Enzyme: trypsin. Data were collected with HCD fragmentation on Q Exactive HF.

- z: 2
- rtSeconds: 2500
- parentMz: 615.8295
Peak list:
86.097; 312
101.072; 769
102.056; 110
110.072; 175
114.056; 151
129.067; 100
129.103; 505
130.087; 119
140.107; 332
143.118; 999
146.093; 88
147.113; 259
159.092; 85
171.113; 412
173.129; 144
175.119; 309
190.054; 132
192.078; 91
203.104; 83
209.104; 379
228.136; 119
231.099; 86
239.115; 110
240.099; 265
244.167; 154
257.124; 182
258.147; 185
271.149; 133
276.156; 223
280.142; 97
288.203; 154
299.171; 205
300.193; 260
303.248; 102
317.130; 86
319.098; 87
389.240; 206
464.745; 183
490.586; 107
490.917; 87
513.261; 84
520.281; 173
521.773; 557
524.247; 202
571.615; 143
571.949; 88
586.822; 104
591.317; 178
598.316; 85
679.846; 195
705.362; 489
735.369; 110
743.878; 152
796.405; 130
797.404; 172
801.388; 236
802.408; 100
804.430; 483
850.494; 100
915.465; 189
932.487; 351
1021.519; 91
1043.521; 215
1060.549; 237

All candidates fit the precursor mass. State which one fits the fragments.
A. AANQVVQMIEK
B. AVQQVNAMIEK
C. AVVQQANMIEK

Answer: B (AVQQVNAMIEK). Matched fragment ions of the b and y series: 5 for A, 11 for B and 7 for C.

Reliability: very strong
Annotation:
86.097: imm L/I
101.072: imm Q
102.056: imm E
129.103: y1-H2O
130.087: y1-NH3
143.118: a2
147.113: y1
171.113: b2
228.136: int VQ
257.124: int QQ
258.147: y2-H2O
276.156: y2
299.171: b3
317.130: int NAM
389.240: y3
520.281: y4
521.773: y9-H2O++
591.317: y5
705.362: y6
804.430: y7
915.465: y8-NH3
932.487: y8
1043.521: y9-NH3
1060.549: y9